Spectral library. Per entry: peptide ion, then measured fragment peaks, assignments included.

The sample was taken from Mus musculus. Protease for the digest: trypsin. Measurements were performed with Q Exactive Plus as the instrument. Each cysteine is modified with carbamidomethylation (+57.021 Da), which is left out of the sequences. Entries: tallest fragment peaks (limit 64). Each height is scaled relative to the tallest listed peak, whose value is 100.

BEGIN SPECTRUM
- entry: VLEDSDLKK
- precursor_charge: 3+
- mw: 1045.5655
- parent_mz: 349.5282
M/Z Int. Ion
73.084 3
84.044 9 immonium E-H2O
84.081 28 immonium K-NH3
86.096 100 immonium L/I
88.039 3 immonium D
102.055 9 immonium E
110.071 6
120.080 5
129.092 2
129.102 46 y1-H2O
129.111 2
130.085 13 y1-NH3
136.075 44
136.085 1
147.112 17 y1
175.071 1 int. DS-CO
175.118 7
181.060 4
185.164 29 a2
192.101 7
194.648 7 y3++
197.127 2
199.070 5
203.065 3 int. DS
213.158 6 b2
215.138 19 int. LE-CO
217.080 1 int. ED-CO
227.064 7 int. ED-H2O
237.121 9
242.184 6 int. LK
243.132 9 int. LE
245.075 3 int. ED
255.144 5
257.196 4 y2-H2O
258.179 1 y2-NH3
265.117 2
272.168 7
275.206 11 y2
295.677 7 y5++
300.081 1 int. DSD-H2O
314.095 3
318.091 7 int. DSD
353.190 4 y6++
365.106 3
383.117 2
388.289 10 y3
399.700 2
403.182 1
408.705 18 y7-H2O++
411.112 1
429.119 5
431.173 1 int. DSDL
435.232 14
447.134 1 int. EDSD
468.280 4
474.252 3 y8++
503.315 4 y4
536.279 23
546.263 3
590.346 11 y5
688.318 1
705.374 17 y6
816.400 4 y7-H2O
834.410 11 y7
END SPECTRUM
Assignment confidence: 99%